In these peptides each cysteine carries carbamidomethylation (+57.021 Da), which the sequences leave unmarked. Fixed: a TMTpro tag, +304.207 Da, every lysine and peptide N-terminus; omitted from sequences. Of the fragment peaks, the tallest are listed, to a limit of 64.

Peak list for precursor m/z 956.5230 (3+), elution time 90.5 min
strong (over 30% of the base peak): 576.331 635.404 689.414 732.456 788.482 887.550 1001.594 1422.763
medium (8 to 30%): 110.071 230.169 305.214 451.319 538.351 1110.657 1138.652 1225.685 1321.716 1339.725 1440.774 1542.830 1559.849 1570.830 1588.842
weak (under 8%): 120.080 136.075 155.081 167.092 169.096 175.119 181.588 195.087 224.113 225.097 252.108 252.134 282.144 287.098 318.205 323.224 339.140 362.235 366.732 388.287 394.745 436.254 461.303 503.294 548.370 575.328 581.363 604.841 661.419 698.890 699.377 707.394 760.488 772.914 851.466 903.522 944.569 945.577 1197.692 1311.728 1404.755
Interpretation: GVDIVVGGHSNTFLYTGNPPSK
Match confidence: confident, 99%
Alternatives: none
Modified residues: only the fixed ones | Molecular formula: C117[13C]14H205N29[15N]4O38 | Monoisotopic mass: 2866.5474 Da | Precursor mass error: -0.1 ppm | Bonds covered: 17 of 21 | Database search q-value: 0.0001 | Precursor neutral mass: 2866.547 Da | Residues the ladder does not order: F13-T16, G17-N18
Peak identities: 110.071: immonium H | 120.080: immonium F | 136.075: immonium Y | 167.092: internal GH-CO | 195.087: internal GH | 225.097: internal HS | 252.108: internal GGH | 282.144: internal PPS | 305.214: whole tag | 318.205: y3^2 | 339.140: internal HSN | 362.235: b1 | 366.732: y4^2 | 451.319: y1 | 461.303: b2 | 538.351: y2 | 576.331: b3 | 635.404: y3 | 661.419: a4 | 689.414: b4 | 732.456: y4 | 760.488: a5 | 788.482: b5 | 887.550: b6 | 903.522: y6 | 944.569: b7 | 1001.594: b8 | 1110.657: a9 | 1138.652: b9 | 1197.692: a10 | 1225.685: b10 | 1311.728: a11 | 1321.716: b11-H2O | 1339.725: b11 | 1422.763: b12-H2O | 1440.774: b12

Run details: The sample was prepared from Mus musculus. Experimental condition: material: chondrocytes; extract: total protein (unenriched); fraction: 12. Digestion: trypsin. These spectra were measured on Orbitrap Fusion Lumos.